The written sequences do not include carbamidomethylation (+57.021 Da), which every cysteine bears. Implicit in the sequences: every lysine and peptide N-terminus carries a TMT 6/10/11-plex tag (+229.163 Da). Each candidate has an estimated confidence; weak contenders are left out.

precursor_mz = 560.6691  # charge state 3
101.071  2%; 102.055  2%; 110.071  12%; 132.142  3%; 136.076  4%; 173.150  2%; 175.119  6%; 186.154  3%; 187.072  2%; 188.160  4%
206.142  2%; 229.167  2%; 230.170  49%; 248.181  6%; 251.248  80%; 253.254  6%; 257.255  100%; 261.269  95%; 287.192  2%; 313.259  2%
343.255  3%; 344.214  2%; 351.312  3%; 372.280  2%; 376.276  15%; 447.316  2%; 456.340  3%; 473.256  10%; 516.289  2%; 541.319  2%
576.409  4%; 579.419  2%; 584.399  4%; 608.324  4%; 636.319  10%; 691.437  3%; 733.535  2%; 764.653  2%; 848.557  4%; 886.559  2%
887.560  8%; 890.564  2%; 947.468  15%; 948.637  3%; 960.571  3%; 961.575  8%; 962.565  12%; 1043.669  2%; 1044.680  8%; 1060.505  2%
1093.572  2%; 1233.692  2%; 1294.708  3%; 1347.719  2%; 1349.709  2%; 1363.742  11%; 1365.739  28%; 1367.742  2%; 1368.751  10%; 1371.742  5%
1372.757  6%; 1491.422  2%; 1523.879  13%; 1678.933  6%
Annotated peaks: 102.055 [E immonium], 136.076 [Y immonium], 230.170 [cleaved tag], 287.192 [b_1], 344.214 [b_2], 376.276 [y_1], 473.256 [b_3], 608.324 [a_4], 636.319 [b_4], 733.535 [y_2], 848.557 [y_3], 947.468 [b_7], 1044.680 [y_5]
Rank 1: GGEYPVDKK
Probability correct: 0.90
PTMs: only the fixed ones
Formula: C68[13C]12H129N14[15N]3O21
Monoisotopic mass: 1678.9863 Da
Backbone bonds with an ion: 7 of 8
Species: Mytilus galloprovincialis
Residues the ladder does not order: P5-V6

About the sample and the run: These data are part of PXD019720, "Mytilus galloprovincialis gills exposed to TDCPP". Organism(s): Mytilus galloprovincialis. Recorded for this sample: run type: fraction series; material: gills; mixed conditions: control, solvent control (acetone) and TDCPP 10 µg/L at 7 and 28 days; extract: high pH reversed-phase peptide fraction; fraction: fraction 4. Enzyme used for proteolysis: trypsin. Source instrument: LTQ Orbitrap Elite.